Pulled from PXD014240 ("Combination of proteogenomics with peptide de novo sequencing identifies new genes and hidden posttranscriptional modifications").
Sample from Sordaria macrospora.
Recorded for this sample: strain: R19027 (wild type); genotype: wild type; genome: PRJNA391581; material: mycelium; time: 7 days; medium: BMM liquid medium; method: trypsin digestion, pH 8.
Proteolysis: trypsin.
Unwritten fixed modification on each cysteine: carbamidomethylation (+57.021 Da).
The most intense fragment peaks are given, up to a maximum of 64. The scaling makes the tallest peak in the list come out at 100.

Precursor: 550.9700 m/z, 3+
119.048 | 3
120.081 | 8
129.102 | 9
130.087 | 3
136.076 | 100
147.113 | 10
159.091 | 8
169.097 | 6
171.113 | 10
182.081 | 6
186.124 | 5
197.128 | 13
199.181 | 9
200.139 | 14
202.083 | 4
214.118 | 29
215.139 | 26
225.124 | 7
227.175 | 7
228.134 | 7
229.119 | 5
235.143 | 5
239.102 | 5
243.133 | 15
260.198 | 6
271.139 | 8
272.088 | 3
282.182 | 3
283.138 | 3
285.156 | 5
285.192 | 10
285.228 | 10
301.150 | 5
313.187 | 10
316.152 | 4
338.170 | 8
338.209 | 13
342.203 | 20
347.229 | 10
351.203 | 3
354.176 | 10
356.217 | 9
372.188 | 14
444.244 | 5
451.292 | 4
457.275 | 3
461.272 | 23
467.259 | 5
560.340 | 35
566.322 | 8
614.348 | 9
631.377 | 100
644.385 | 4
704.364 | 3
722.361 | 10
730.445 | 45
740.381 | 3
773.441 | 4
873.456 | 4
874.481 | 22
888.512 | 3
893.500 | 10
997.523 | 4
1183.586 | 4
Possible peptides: {"EIILDSSYVAVNSIK": 0.99}
Modifications: none | Molecular formula: C74H123N17O25 | Monoisotopic mass: 1649.8876 Da | Share of listed intensity explained: 73% | Bonds covered: 10 of 14 | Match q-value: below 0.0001 | Protein match: Leukotriene A(4) hydrolase (SMACR_06601, A0A8S9A0U2) | Residues: 109-123 | Neutral mass: 1649.888 Da | Order not fixed by the main ion series: E1-I2, L4-S7
Peak labels: y1 = 147.11 | y2 = 260.20 | y3 = 347.23 | y4 = 461.27 | y5 = 560.34 | y6 = 631.38 | y7 = 730.45 | y8 = 893.50 | b2 = 243.13 | b3 = 356.22 | y1-H2O = 129.10 | y1-NH3 = 130.09 | y4-NH3 = 444.24 | y6-NH3 = 614.35 | b2-H2O = 225.12 | b3-H2O = 338.21 | b4-H2O = 451.29 | b5-H2O = 566.32 | b7-H2O = 740.38 | a2 = 215.14 | int. VA = 171.11 | int. VN-CO = 186.12 | int. II-CO = 199.18 | int. NS = 202.08 | int. VN = 214.12 | int. II = 227.18 | int. LD = 229.12 | int. VNS-H2O = 283.14 | int. AVN = 285.16 | int. VNS = 301.15 | int. LDS = 316.15 | int. ILD = 342.20 | int. AVNS = 372.19 | immonium Y = 136.08